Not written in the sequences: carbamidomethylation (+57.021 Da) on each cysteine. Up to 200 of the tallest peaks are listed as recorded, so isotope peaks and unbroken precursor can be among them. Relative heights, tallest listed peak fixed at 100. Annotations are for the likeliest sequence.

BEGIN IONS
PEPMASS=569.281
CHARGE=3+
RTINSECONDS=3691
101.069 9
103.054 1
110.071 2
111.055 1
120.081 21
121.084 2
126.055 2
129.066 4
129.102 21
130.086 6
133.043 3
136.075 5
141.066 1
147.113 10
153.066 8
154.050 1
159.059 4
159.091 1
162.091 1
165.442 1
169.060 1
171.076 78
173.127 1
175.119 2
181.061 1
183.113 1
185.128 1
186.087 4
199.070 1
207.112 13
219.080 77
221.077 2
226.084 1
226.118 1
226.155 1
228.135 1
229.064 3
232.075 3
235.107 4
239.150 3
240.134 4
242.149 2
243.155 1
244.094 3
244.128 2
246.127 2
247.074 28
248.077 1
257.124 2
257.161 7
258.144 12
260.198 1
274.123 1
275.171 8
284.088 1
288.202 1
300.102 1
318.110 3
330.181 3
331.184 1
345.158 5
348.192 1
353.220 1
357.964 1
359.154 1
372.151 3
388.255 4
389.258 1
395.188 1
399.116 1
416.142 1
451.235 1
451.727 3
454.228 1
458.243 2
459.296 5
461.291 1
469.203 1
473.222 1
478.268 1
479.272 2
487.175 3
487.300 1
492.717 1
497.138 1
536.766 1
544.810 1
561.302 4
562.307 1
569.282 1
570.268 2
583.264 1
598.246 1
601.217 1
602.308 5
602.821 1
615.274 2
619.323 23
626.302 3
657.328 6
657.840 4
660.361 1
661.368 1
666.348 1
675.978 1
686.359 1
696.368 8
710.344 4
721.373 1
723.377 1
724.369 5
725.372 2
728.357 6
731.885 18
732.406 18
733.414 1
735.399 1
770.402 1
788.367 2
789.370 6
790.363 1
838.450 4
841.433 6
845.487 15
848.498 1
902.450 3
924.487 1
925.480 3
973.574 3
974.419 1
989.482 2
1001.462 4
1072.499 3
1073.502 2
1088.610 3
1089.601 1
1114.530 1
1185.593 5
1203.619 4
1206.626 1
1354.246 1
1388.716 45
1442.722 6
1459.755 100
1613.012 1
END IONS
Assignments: y1 +K = 147.113, y2 +Q = 275.171, y3 +L = 388.255, y4 +A = 459.296, y5 +C = 619.323, y6 +I = 732.406, y7 +L = 845.487, y8 +K = 973.574, y8²⁺ = 487.300, y9 +D = 1088.610, y9²⁺ = 544.810, y11²⁺ +QD = 666.348, y12 +G = 1388.716, y13 +A = 1459.755, b2 +DM = 247.074, b3 +A = 318.110, b9 = 974.419, y1-H2O = 129.102, y1-NH3 = 130.086, y2-H2O = 257.161, y2-NH3 = 258.144, y11-NH3²⁺ = 657.840, y13-NH3 = 1442.722, y13-H2O²⁺ = 721.373, b2-H2O = 229.064, b3-H2O = 300.102, b11-H2O²⁺ = 615.274, a2 = 219.080, parent³⁺ = 569.282, internal-AG = 129.066, internal-AL = 185.128, internal-GQ = 186.087, internal-CA = 232.075, internal-LQ = 242.149, internal-QD = 244.094, internal-DK = 244.128, internal-IC-CO = 246.127, internal-AGQ = 257.124, internal-IC = 274.123, internal-ICA = 345.158, internal-DDK = 359.154, internal-AGQD = 372.151, internal-GQDD = 416.142, internal-LICA = 458.243, imm Q = 101.069, imm C(cam) = 133.043, internal-LQ M+1 = 243.155, b2 M+1 = 248.077, y3 M+1 = 389.258, y6 M+1 = 733.414
Assignment: DMAGQDDKLICALQK - very strong, 99%
Modifications: only the fixed ones
Monoisotopic mass: 1704.8175 Da
Bond coverage: 12 of 14
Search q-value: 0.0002
Measured neutral mass: 1704.821 Da
Order not fixed by the main ion series: D1-M2, Q5-D6

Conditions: Sample origin: Drosophila melanogaster. Sperm in LDS buffer with reducing agent, 1D SDS-PAGE, in-gel trypsin digestion; nano C18 EASY-spray column, 120 min acetonitrile gradient; Q Exactive, data-dependent Top 20 MS/MS. Conditions of this sample: strain: w1118; material: sperm from seminal vesicles; time: 7 days old; medium: cornmeal medium. The peptides come from proteins digested with trypsin. Which instrument? Q Exactive.